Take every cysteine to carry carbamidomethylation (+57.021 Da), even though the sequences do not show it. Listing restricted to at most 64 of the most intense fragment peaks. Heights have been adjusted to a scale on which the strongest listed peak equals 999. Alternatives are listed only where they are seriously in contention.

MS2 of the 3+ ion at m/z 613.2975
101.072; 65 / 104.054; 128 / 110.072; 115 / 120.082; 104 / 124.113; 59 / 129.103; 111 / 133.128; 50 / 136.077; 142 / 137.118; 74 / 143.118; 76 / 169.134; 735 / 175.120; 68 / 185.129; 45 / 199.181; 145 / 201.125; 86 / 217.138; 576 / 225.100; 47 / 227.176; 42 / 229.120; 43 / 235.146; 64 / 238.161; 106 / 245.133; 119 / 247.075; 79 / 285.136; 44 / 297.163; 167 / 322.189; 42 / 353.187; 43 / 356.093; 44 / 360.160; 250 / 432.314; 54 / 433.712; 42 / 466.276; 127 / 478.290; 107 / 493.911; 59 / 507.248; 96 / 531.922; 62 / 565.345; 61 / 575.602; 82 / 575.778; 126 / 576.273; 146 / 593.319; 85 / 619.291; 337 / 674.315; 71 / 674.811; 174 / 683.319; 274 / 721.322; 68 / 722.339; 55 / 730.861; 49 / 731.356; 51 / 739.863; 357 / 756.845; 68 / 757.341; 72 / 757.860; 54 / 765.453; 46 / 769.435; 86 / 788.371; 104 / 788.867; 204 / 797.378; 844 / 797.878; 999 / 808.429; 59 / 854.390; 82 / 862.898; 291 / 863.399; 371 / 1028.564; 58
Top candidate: LMDLQSHFGTDDRFR
Assignment confidence: very strong
PTMs: none
Monoisotopic mass: 1836.8577 Da
Precursor error: +7.0 ppm
Explained intensity: 71%
Bond coverage: 12 of 14
From protein: Nucleolar protein 8 (NOL8, Q76FK4)
Taxon: Homo sapiens
Observed mass: 1836.871 Da
Fragment assignments:
* 797.878 = y13++ iso1
* 797.378 = y13++
* 217.138 = a2
* 863.399 = y14++ iso1
* 739.863 = y12++
* 619.291 = y10++
* 862.898 = y14++
* 683.319 = y11++
* 360.160 = b3
* 788.867 = y13-NH3++
* 674.811 = y11-NH3++
* 297.163 = y4++
* 104.054 = imm. M
* 575.778 = y9++
* 245.133 = b2
* 110.072 = imm. H
* 478.290 = y3
* 788.371 = y13-H2O++
* 120.082 = imm. F
* 507.248 = y8++
* 201.125 = internal DL-CO
* 593.319 = y4
* 854.390 = y14-NH3++
* 575.602 = y14+++
* 247.075 = internal MD
* 674.315 = y11-H2O++
* 175.120 = y1
* 101.072 = imm. Q
* 531.922 = y13+++
* 731.356 = y12-NH3++
* 730.861 = y12-H2O++
* 225.100 = internal SH
* 285.136 = internal HF
* 229.120 = internal DL
* 433.712 = y7++
* 322.189 = y2

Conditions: Species sampled: Homo sapiens. Recorded for this sample: extract: whole proteome; method: triplex SILAC (light/medium/heavy), basic reversed-phase fractionation, Q Exactive; silac mix: light DMSO, medium lenalidomide 1 uM, heavy lenalidomide 10 uM; fraction: 15. Protease: trypsin. Acquired with HCD fragmentation.